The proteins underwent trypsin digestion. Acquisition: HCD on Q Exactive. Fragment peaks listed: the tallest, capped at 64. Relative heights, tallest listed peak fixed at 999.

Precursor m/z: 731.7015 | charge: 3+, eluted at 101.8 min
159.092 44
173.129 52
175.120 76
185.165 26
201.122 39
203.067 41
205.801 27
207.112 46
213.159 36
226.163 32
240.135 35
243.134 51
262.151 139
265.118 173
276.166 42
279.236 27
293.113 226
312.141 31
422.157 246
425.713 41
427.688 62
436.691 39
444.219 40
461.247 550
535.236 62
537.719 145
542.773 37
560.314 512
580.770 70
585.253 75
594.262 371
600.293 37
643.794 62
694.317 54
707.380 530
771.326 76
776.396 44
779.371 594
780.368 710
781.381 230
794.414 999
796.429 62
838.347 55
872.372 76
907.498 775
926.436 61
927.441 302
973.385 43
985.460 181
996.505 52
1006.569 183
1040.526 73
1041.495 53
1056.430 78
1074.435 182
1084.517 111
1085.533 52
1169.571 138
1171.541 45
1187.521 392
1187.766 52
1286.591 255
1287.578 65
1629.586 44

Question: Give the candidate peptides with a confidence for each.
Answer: SDPGRETDDTLVLSFVGQTR
Confidence in the match: 99%

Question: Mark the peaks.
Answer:
ion	m/z
int. LS-CO	173.129
y1	175.120
int. LV-CO	185.165
int. LS	201.122
b2	203.067
int. LV	213.159
y2	276.166
y4-NH3	444.219
y4	461.247
b10^2	537.719
y5	560.314
b11-H2O^2	585.253
b11^2	594.262
b12^2	643.794
y6	707.380
y14^2	776.396
y7	794.414
y8	907.498
b9	973.385
y9	1006.569
b10-H2O	1056.430
b10	1074.435
b11	1187.521
b12	1286.591
Looks chimeric with: YEELFPAFSDSR, charge 2, m/z 730.84; its peaks: y2 262.151, b2 293.113, b3 422.157, b4 535.236, y7 779.371, y8 926.436